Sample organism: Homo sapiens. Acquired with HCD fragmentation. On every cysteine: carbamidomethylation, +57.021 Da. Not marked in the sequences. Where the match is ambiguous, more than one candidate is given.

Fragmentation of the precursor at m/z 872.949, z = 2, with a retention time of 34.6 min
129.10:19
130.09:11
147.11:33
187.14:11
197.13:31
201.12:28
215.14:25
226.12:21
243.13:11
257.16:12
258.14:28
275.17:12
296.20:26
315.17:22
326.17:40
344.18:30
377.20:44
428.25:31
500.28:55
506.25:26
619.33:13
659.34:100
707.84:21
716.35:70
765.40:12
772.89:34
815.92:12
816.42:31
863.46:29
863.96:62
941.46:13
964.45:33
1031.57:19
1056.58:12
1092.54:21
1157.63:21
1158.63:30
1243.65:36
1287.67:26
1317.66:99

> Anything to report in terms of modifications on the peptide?
None to report.

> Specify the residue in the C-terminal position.
Lysine (K)

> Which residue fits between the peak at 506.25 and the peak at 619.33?
The difference is 113.08, which corresponds to leucine or isoleucine (L/I), residue mass 113.08.

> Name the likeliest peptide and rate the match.
LSINPQKDETLETEK (99%)

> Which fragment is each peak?
147.11	y1+
377.20	y3+
506.25	y4+
619.33	y5+
964.45	y8+
1092.54	y9+
1317.66	y11+
659.34	y11++
716.35	y12++
772.89	y13++
816.42	y14++
201.12	b2+
428.25	b4+
129.10	y1-H2O+
130.09	y1-NH3+
258.14	y2-H2O+
707.84	y12-NH3++
296.20	b3-H2O+
863.96	parent-H2O++
187.14	int. TL-CO
197.13	int. TL-H2O
215.14	int. TL
226.12	int. PQ
243.13	int. LE
257.16	int. QK
315.17	int. SIN
326.17	int. ETL-H2O
344.18	int. ETL

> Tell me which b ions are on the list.
b2 and b4.

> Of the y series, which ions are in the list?
y1, y3, y4, y5, y8, y9, y11, y12, y13 and y14.

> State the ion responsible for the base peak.
Identity of m/z 659.34: y11++ - the last 11 residues (PQKDETLETEK), charge 2+.

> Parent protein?
Alpha-centractin (ACTR1A, P61163), residues 224 to 238.